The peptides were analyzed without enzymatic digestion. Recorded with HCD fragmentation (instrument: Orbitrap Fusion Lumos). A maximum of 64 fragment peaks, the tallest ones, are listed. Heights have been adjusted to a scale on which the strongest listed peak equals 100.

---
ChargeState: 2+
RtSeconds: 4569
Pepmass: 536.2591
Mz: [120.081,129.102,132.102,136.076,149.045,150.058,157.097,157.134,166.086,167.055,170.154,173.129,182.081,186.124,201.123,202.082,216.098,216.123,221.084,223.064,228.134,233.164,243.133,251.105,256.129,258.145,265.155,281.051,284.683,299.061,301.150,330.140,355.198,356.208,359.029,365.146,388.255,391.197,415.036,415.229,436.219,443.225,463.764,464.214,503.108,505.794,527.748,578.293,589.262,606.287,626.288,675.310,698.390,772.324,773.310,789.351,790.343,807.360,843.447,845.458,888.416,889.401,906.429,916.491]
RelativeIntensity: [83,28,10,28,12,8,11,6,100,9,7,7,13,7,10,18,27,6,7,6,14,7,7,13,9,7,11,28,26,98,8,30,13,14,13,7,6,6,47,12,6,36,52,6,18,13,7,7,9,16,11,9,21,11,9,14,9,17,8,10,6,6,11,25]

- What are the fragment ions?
  120.081 [imm(F)], 136.076 [imm(Y)], 166.086 [y1], 216.098 [b2], 265.155 [y2], 301.150 [SNV internal], 330.140 [b3], 365.146 [YSN internal], 391.197 [NLY internal], 415.229 [a4], 443.225 [b4], 464.214 [YSNV internal], 527.748 [precursor-17^2], 578.293 [a5], 589.262 [b5-17], 606.287 [b5], 675.310 [b6-18], 789.351 [b7-18], 790.343 [b7-17], 807.360 [b7], 888.416 [b8-18], 889.401 [b8-17], 906.429 [b8]

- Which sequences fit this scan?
  SQNLYSNVF
Certainty: 0.99